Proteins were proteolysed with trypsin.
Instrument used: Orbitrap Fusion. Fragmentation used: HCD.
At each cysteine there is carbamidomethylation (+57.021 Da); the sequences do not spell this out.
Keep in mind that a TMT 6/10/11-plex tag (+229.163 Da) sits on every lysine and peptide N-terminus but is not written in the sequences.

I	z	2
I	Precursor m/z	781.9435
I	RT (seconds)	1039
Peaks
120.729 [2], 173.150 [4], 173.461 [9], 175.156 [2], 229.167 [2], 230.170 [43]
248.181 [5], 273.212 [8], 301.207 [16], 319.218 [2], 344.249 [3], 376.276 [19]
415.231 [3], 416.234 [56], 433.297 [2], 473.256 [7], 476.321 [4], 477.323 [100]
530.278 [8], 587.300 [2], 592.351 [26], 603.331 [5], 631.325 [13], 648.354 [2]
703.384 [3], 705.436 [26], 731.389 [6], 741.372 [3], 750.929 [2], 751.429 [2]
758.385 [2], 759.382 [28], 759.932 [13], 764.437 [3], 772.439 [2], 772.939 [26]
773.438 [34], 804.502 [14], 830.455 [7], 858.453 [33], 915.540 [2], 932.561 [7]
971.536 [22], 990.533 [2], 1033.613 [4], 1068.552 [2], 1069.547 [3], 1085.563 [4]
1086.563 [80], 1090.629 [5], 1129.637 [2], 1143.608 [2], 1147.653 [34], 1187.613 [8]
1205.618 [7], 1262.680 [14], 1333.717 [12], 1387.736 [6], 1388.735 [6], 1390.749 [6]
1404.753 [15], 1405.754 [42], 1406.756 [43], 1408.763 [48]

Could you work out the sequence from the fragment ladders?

At charge 2+, a precursor m/z of 781.9435 gives a neutral mass of 1561.872 Da.

y ladder, read from the C-terminal end, beginning with water plus a proton (19.018):
y1 376.276: +357.258 = K(+229.16)
y2 477.323: +101.047 = T
y3 592.351: +115.028 = D
y4 705.436: +113.085 = L/I
y5 804.502: +99.066 = V
y6 932.561: +128.059 = Q
y7 1033.613: +101.052 = T
y8 1090.629: +57.016 = G
y9 1147.653: +57.024 = G
y10 1262.680: +115.027 = D
Delta (MH+ - last y): 300.20 = A with the terminal +229.16

Beginning at a proton (1.007), read the b ions from the N-terminus:
b1 301.207: +300.200 = A with the terminal +229.16
b2 416.234: +115.027 = D
b3 473.256: +57.022 = G
b4 530.278: +57.022 = G
b5 631.325: +101.047 = T
b6 759.382: +128.057 = Q
b7 858.453: +99.071 = V
b8 971.536: +113.083 = L/I
b9 1086.563: +115.027 = D
b10 1187.613: +101.050 = T
From the last b ion up to MH+ less water: 357.26 = K(+229.16)

Record: peptide ADGGTQVIDTK, matched; mass 1561.872 Da, calculated. These steps cannot tell L from I.

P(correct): 0.99
Peaks accounted for: 477.323 y2, 1086.563 b9, 416.234 b2, 230.170 tag ion, 1147.653 y9, 773.438 p-18^2 iso1, 858.453 b7, 759.382 b6, 592.351 y3, 705.436 y4, 772.939 p-18^2, 971.536 b8, 376.276 y1, 301.207 b1, 1262.680 y10, 804.502 y5, 631.325 b5, 530.278 b4, 273.212 a1, 1187.613 b10, 473.256 b3, 932.561 y6, 830.455 a7, 731.389 a6, 1090.629 y8, 603.331 a5, 1033.613 y7, 741.372 b6-18, 1069.547 b9-17, 1068.552 b9-18, 1129.637 y9-18, 915.540 y6-17